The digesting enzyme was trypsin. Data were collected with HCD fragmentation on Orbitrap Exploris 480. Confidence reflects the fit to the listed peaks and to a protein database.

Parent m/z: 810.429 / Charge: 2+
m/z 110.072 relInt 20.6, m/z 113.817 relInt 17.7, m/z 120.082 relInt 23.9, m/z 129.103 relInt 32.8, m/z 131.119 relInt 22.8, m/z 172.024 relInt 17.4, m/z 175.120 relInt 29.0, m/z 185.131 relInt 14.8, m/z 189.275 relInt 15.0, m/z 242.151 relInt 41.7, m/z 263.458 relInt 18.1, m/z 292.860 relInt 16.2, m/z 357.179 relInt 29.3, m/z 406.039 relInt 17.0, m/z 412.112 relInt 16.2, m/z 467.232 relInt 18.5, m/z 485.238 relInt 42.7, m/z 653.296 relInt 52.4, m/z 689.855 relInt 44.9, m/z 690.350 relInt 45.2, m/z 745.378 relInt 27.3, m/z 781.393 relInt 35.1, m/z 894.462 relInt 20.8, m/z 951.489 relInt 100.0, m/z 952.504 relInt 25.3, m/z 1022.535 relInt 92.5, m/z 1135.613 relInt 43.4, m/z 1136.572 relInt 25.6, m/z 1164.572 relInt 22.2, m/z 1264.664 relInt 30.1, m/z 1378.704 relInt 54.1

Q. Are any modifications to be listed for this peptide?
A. No, none.

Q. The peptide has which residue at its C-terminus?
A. That is arginine (R).

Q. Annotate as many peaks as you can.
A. y1 175.120; int(LA) 185.131; b2 242.151; int(NEL) 357.179; y3 467.232; b4 485.238; y5 653.296; y12++ 689.855; y12++ iso1 690.350; y13-NH3++ 745.378; y6 781.393; y7 894.462; y8 951.489; y9 1022.535; y10 1135.613; y11 1264.664; y12 1378.704

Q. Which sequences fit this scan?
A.
1) LQNELAGLKGEYER, probability 99%

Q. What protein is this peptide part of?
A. Uncharacterized protein (C3Y92_04010, A0A4P6HMV6, Solidesulfovibrio carbinolicus), residues 22 to 35.